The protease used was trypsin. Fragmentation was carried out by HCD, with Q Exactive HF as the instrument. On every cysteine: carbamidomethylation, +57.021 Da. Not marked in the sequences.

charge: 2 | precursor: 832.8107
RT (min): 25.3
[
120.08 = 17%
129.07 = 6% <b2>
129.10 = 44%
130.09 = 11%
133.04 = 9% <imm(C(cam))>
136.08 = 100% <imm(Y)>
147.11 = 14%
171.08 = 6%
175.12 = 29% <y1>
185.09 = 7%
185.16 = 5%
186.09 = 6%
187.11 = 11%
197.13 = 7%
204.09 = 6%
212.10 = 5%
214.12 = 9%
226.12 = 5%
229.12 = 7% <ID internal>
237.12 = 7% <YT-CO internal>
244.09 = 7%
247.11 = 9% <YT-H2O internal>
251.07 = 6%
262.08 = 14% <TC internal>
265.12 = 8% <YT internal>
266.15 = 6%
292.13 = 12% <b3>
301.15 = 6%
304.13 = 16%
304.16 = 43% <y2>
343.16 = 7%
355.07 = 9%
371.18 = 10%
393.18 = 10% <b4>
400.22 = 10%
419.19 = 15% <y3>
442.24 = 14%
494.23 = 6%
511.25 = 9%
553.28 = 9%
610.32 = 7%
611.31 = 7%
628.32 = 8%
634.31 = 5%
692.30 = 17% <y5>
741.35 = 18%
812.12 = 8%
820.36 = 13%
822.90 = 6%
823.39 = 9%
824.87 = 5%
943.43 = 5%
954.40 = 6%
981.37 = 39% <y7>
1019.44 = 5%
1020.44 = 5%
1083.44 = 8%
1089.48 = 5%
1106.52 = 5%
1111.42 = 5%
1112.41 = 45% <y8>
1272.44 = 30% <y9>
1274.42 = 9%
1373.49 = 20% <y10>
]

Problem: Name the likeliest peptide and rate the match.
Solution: GAYTCMCQ[+0.9840]CIDER
Estimated probability: 99%
Could also be: none in contention

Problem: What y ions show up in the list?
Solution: y1, y2, y3, y5, y7, y8, y9 and y10.

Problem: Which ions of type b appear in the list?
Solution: b2, b3 and b4.

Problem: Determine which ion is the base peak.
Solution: That peak, m/z 136.08, is imm(Y): the immonium ion of tyrosine.

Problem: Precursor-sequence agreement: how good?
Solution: Referenced to the computed m/z of 832.8122, the error is -1.8 ppm.